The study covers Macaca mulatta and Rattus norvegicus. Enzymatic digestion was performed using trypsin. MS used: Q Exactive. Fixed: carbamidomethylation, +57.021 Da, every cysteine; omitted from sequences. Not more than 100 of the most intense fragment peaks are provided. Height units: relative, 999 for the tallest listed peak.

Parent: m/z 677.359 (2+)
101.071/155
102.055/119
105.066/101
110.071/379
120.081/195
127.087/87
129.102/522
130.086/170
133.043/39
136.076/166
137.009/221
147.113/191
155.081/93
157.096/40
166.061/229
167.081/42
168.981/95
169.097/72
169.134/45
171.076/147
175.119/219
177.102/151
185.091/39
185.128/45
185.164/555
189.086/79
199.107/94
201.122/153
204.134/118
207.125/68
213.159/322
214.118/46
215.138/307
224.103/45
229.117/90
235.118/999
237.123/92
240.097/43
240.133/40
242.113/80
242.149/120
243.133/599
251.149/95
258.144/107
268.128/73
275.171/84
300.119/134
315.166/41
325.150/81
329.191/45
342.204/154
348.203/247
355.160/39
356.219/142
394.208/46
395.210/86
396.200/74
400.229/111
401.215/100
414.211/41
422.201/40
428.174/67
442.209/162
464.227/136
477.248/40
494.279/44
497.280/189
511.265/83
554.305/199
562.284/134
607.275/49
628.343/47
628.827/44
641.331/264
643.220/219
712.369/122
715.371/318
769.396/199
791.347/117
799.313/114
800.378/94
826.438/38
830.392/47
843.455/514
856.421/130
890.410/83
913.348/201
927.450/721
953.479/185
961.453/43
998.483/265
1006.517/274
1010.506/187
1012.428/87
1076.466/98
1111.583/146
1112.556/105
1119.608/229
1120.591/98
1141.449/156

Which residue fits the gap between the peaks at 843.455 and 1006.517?
A gap of 163.062 fits tyrosine (Y), residue mass 163.063.

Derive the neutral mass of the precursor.
Multiplying (m/z − 1.00728) by 2 gives a neutral mass of 1352.703 Da.

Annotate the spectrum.
  147.113 y1
  275.171 y2
  562.284 y5
  843.455 y8
  1006.517 y9
  1119.608 y10
  235.118 b2
  348.203 b3
  511.265 b4
  129.102 y1-H2O
  130.086 y1-NH3
  258.144 y2-NH3
  207.125 a2
  414.211 internal HLY
  101.071 Imm-Q
  102.055 Imm-E
  110.071 Imm-H
  136.076 Imm-Y

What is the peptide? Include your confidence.
PHLYPALSAEQK
Est. probability: 99%